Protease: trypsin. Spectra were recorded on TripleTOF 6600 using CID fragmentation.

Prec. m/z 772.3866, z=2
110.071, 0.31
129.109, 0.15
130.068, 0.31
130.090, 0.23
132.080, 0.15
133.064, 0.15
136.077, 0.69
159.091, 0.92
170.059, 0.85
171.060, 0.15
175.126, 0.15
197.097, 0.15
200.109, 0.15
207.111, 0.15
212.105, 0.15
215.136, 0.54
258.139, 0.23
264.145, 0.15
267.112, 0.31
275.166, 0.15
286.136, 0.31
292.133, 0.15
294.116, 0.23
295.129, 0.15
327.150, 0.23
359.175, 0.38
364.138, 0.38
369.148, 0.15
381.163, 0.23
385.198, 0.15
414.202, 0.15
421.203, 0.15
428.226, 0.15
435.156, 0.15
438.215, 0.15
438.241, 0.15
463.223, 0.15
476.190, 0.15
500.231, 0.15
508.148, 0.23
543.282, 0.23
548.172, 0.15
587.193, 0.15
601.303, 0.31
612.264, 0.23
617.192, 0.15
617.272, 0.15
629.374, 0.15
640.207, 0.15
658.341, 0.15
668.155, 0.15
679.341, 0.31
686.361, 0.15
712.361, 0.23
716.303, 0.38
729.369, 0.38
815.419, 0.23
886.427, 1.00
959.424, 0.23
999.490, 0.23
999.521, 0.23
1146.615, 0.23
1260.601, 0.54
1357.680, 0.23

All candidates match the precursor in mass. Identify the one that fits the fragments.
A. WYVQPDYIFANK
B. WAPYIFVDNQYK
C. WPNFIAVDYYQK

C - WPNFIAVDYYQK. b and y ions matched in the spectrum: 2 for A, 3 for B and 10 for C.

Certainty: very strong
Peak identities:
136.077: imm Y
159.091: imm W
275.166: y2
381.163: b3-NH3
421.203: y3-NH3
438.241: y3
601.303: y4
658.341: b5
679.341: y11 2+
729.369: b6
886.427: y7
999.521: y8
1260.601: y10
1357.680: y11